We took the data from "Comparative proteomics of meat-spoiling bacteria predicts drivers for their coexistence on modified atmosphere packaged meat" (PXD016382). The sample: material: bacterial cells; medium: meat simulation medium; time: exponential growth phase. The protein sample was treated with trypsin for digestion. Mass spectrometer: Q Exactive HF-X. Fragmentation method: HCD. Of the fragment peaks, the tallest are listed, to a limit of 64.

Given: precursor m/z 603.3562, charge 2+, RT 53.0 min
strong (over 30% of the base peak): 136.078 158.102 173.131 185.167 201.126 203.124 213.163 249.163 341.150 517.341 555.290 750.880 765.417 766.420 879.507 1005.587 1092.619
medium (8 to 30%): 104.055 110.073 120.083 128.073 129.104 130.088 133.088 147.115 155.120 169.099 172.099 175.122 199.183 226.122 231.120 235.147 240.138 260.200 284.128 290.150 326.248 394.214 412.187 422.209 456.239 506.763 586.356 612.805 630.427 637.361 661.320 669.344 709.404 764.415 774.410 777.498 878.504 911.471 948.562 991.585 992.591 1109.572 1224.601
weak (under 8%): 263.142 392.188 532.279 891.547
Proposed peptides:
1. LSGGNFIGTVLK (confidence 99%)
Elemental formula: C55H92N14O16; Theoretical neutral mass: 1204.6816 Da; Precursor error: +13.5 ppm; Explained intensity: 25%; Bonds covered: 9 of 11; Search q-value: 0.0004; Neutral mass: 1204.698 Da
Peak assignments: Imm-F at 120.083 | y1-H2O at 129.104 | y1-NH3 at 130.088 | y1 at 147.115 | a2 at 173.131 | b2 at 201.126 | b3-H2O at 240.138 | y2 at 260.200 | b5-NH3 at 412.187 | y5 at 517.341 | y6 at 630.427 | y7 at 777.498 | y8 at 891.547 | y9 at 948.562 | y10 at 1005.587 | y11 at 1092.619